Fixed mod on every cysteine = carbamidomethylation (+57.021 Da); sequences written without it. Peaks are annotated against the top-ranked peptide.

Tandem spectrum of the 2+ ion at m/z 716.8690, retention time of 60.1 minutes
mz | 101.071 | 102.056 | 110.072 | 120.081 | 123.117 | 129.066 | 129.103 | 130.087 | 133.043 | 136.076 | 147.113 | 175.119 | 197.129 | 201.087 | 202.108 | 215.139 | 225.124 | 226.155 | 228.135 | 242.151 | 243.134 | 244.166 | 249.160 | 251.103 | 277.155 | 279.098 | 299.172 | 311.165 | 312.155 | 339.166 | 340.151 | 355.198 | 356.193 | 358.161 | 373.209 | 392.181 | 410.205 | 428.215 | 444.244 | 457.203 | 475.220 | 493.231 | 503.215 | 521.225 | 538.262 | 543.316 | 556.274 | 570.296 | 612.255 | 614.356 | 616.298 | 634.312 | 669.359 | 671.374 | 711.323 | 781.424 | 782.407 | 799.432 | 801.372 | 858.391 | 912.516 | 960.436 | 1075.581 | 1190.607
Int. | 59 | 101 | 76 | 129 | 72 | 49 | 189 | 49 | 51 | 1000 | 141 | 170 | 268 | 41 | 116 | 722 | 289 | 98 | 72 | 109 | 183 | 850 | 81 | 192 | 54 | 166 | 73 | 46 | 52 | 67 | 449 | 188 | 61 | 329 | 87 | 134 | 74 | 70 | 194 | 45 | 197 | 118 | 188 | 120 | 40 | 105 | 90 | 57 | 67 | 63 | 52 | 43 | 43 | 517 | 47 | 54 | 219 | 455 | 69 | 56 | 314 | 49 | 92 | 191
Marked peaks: imm Y at 136.076 | y2+ at 244.166 | a2+ at 215.139 | y7+ at 671.374 | y8+ at 799.432 | b3-H2O+ at 340.151 | b3+ at 358.161 | y9+ at 912.516 | b2-H2O+ at 225.124 | y8-NH3+ at 782.407 | y4+ at 444.244 | internal-DY-CO at 251.103 | y11+ at 1190.607 | y1-H2O+ at 129.103 | y3-H2O+ at 355.198 | b4-H2O+ at 503.215 | b2+ at 243.134 | internal-DY at 279.098 | y1+ at 147.113 | internal-LDY at 392.181 | b4+ at 521.225 | a4+ at 493.231 | internal-LQ at 242.151 | y5+ at 543.316 | a1+ at 102.056 | y2-H2O+ at 226.155 | y10+ at 1075.581 | y3+ at 373.209 | internal-YL-CO at 249.160 | internal-LQG at 299.172 | internal-GAV at 228.135 | b7-H2O+ at 801.372 | y6+ at 614.356 | internal-QGAV at 356.193 | imm Q at 101.071 | y8-H2O+ at 781.424 | internal-YL at 277.155 | b5-H2O+ at 616.298 | y1-NH3+ at 130.087 | internal-GA at 129.066 | b5+ at 634.312 | internal-AE at 201.087
First choice: ELDYLQGAVAEPK, very strong
Modified residues: none | Calculated monoisotopic mass: 1431.7246 Da | Error: -0.8 ppm | Bond coverage: 11 of 12 | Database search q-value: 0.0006 | Observed mass: 1431.723 Da | Order not fixed by the main ion series: E1-L2

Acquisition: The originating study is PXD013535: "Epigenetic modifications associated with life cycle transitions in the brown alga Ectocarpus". Taxonomy: Ectocarpus siliculosus. Protease: trypsin. The peptide ions were fragmented by HCD; the mass spectrometer was Q Exactive HF-X.